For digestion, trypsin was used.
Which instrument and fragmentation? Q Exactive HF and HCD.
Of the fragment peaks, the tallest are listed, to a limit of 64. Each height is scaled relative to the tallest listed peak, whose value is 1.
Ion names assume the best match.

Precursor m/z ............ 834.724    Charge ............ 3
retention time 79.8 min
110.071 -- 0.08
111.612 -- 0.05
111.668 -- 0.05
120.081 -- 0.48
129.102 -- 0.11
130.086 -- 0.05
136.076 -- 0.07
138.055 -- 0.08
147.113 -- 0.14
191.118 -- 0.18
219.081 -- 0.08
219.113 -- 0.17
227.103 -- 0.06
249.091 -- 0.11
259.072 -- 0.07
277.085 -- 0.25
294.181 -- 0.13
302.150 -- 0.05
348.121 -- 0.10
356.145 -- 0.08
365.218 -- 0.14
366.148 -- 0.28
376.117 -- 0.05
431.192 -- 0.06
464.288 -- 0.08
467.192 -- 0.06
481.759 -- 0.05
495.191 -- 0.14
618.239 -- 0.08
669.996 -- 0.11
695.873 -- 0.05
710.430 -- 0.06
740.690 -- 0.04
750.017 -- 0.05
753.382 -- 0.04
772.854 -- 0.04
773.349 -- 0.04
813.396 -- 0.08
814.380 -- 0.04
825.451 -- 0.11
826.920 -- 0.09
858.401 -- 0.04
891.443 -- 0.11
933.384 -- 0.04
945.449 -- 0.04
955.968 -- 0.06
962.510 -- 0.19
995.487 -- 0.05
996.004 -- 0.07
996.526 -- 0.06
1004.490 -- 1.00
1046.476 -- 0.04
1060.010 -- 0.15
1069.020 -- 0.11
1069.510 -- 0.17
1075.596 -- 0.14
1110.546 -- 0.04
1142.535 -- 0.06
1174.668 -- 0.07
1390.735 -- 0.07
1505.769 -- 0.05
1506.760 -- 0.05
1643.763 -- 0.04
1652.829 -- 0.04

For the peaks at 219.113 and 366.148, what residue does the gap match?
With a residue mass of 147.035, methionine (M) with oxidation matches the gap of 147.035.

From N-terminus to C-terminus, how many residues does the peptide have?
Residues: 21.

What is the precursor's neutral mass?
Result 2501.150 Da; calc: (m/z − 1.00728) × 3.

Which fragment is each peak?
| m/z | ion |
|---|---|
| 147.113 | y(1) |
| 294.181 | y(2) |
| 365.218 | y(3) |
| 464.288 | y(4) |
| 710.430 | y(6) |
| 825.451 | y(7) |
| 962.510 | y(8) |
| 481.759 | y(8)^2+ |
| 1075.596 | y(9) |
| 1174.668 | y(10) |
| 1390.735 | y(12) |
| 695.873 | y(12)^2+ |
| 1505.769 | y(13) |
| 753.382 | y(13)^2+ |
| 1652.829 | y(14) |
| 826.920 | y(14)^2+ |
| 891.443 | y(15)^2+ |
| 955.968 | y(16)^2+ |
| 1004.490 | y(17)^2+ |
| 1069.020 | y(18)^2+ |
| 1142.535 | y(19)^2+ |
| 219.113 | b(2) |
| 366.148 | b(3) |
| 495.191 | b(4) |
| 129.102 | y(1)-H2O |
| 130.086 | y(1)-NH3 |
| 995.487 | y(17)-H2O^2+ |
| 1060.010 | y(18)-H2O^2+ |
| 302.150 | b(3)-CH4SO |
| 431.192 | b(4)-CH4SO |
| 191.118 | a(2) |
| 813.396 | prec-CH4SO^3+ |
| 219.081 | internal-AM[Oxidation] |
| 227.103 | internal-EP |
| 249.091 | internal-M[Oxidation]E-CO |
| 277.085 | internal-M[Oxidation]E |
| 348.121 | internal-AM[Oxidation]E |
| 356.145 | internal-EPE |
| 618.239 | internal-PEEFD |
| 110.071 | Imm-H |
| 120.081 | Imm-F |
| 1506.760 | y(13) isotope |

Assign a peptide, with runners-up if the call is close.
FAM[Oxidation]EPEEFDSEVLHDFVVAFK, 99%

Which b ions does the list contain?
b2, b3 and b4.